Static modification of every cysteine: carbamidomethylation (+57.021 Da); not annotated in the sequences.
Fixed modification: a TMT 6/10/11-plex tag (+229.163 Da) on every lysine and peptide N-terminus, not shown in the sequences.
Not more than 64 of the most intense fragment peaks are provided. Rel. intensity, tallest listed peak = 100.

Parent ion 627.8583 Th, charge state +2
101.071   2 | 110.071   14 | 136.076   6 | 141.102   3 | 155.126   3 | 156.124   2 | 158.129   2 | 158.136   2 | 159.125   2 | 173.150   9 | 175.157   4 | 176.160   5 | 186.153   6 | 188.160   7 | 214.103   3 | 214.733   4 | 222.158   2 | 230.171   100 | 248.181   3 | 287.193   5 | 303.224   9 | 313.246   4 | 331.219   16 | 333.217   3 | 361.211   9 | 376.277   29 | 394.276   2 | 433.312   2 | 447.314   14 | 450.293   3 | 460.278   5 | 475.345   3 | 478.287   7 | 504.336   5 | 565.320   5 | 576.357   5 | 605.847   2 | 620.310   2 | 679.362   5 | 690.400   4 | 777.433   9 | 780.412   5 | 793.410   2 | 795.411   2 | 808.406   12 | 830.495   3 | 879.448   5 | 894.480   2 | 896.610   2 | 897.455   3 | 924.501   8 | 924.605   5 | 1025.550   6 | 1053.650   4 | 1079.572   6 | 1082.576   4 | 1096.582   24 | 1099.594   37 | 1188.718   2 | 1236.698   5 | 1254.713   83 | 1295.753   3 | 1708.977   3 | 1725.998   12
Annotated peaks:
- y1, 376.277
- y2, 447.314
- y3, 576.357
- y4, 690.400
- y5, 777.433
- y6, 924.501
- b1, 331.219
- b2, 478.287
- b3, 565.320
- b4, 679.362
- b5, 808.406
- b6, 879.448
- b2-H2O, 460.278
- a1, 303.224
- a2, 450.293
- a5, 780.412
- prec, 1254.713
- whole tag, 230.171
Ranking:
1. TFSNEAK, very high
Mods: only the fixed ones
Molecular formula: C50[13C]8H93N11[15N]2O17
Bonds covered: 6 of 6
Source protein: Nuclear pore complex protein Nup214 (NUP214, P35658)
Protein positions: 127-133
Protein's organism: Homo sapiens
Measured neutral mass: 1253.702 Da

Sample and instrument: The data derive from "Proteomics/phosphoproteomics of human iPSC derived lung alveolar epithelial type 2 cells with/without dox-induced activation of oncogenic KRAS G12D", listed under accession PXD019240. The sample derives from Homo sapiens. Sample conditions: strain: iPSC line with NKX2-1 GFP and SFTPC tdTomato reporters; material: iPSC-derived alveolar epithelial type 2 cells; genotype: doxycycline-inducible KRAS G12D in AAVS1; extract: whole proteome; tmt mix: doxycycline vs vehicle. Proteolysis: trypsin. Spectra were acquired on Q Exactive HF-X. Charge deconvolution was applied to those fragments whose charge was readable.